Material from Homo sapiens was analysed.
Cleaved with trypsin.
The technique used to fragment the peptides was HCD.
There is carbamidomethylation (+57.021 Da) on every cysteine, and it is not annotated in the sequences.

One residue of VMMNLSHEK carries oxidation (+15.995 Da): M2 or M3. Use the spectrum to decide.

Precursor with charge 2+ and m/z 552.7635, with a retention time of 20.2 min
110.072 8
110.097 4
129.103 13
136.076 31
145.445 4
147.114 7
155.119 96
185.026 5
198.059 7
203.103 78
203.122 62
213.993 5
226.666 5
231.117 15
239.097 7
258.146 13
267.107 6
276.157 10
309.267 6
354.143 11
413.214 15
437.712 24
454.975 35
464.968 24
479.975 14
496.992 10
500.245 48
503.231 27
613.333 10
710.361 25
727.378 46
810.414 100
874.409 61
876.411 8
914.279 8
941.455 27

Localization to M3 is in line with b(2) at 231.117, y(7)++ at 437.712 and y(7) at 874.409; localization to M2 is not. The answer is M3, corresponding to VMM[Oxidation]NLSHEK.

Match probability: 0.99
Identified fragments:
* 110.072 = imm(H)
* 129.103 = y(1)-H2O
* 147.114 = y(1)
* 203.122 = a(2)
* 231.117 = b(2)
* 258.146 = y(2)-H2O
* 276.157 = y(2)
* 354.143 = SHE internal
* 413.214 = y(3)
* 437.712 = y(7)++
* 500.245 = y(4)
* 503.231 = y(8)++
* 613.333 = y(5)
* 727.378 = y(6)
* 810.414 = y(7)-CH4SO
* 874.409 = y(7)
* 941.455 = y(8)-CH4SO